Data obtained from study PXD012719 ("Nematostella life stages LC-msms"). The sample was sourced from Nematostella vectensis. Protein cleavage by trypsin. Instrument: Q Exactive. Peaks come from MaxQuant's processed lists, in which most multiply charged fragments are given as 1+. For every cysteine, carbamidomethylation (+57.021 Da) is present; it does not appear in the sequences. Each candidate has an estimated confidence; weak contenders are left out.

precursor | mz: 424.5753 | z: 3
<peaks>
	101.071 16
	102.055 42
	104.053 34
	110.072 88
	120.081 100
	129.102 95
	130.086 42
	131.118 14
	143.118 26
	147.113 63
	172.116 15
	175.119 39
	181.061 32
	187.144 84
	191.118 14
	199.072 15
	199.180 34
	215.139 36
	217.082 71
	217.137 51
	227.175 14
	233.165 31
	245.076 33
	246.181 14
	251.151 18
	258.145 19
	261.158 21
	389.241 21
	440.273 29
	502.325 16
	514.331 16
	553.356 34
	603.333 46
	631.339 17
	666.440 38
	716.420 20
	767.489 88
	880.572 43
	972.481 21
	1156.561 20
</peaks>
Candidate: DEFLTLIHKR
Estimated confidence: 0.99
Also possible: -
Formula: C58H94N16O16
Theoretical neutral mass: 1270.7034 Da
Matched intensity: 41%
Bond coverage: 7 of 9
Species: Nematostella vectensis
Neutral mass: 1270.704 Da
Order not shown by the fragments: D1-E2, H8-K9
Peak labels:
- Imm-E, 102.055
- Imm-H, 110.072
- Imm-F, 120.081
- y1, 175.119
- a2, 217.082
- b2, 245.076
- y3, 440.273
- y4, 553.356
- y5, 666.440
- y6, 767.489
- y7, 880.572